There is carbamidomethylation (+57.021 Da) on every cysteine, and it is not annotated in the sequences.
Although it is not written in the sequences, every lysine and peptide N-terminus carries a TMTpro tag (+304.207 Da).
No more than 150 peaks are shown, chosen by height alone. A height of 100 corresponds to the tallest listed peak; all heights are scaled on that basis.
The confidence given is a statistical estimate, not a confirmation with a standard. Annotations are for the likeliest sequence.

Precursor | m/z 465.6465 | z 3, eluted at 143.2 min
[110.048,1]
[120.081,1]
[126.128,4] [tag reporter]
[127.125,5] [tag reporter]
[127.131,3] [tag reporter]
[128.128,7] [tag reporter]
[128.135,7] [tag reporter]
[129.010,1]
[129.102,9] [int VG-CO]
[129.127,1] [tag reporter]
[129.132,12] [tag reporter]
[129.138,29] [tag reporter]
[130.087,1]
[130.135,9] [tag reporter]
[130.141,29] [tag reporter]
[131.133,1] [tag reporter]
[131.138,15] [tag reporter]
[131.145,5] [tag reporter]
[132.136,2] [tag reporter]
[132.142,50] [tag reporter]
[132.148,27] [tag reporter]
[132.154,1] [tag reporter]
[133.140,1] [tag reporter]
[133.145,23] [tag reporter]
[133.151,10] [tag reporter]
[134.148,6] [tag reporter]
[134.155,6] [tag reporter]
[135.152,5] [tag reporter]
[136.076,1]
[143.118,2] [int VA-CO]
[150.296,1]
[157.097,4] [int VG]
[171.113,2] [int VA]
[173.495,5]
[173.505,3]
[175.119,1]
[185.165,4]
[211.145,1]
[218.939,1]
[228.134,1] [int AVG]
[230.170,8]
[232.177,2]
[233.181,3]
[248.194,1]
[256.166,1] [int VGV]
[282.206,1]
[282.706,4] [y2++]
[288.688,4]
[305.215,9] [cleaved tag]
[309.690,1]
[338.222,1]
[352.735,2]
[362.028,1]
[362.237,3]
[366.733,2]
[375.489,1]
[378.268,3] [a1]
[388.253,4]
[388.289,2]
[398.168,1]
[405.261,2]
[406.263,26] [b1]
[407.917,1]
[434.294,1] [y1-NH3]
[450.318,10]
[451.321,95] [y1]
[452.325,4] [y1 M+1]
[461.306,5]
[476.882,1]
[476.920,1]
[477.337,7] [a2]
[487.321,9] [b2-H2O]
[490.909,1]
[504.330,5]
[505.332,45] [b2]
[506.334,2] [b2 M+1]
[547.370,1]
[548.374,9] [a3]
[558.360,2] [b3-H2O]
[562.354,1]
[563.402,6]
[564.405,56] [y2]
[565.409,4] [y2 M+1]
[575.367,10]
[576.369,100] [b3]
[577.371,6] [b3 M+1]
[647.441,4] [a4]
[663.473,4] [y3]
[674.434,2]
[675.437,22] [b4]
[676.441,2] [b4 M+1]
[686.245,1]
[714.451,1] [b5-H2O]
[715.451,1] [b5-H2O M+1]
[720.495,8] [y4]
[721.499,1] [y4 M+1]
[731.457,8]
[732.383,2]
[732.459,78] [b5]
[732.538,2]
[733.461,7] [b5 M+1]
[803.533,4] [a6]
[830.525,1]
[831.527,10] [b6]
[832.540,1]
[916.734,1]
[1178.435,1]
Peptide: TVAVGVIK
Conf.: 99%
Not ruled out: n/a
Mods: only the fixed ones | Molecular formula: C52[13C]14H117N11[15N]4O16 | Theoretical neutral mass: 1393.9154 Da | Error: +1.6 ppm | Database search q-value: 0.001 | Measured neutral mass: 1393.918 Da | Order not fixed by the main ion series: none

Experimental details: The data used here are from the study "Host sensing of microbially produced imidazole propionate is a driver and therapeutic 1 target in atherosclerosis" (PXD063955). The sample derives from Mus musculus. The enzyme used for digestion was trypsin. Instrument = Orbitrap Fusion; fragmentation = HCD.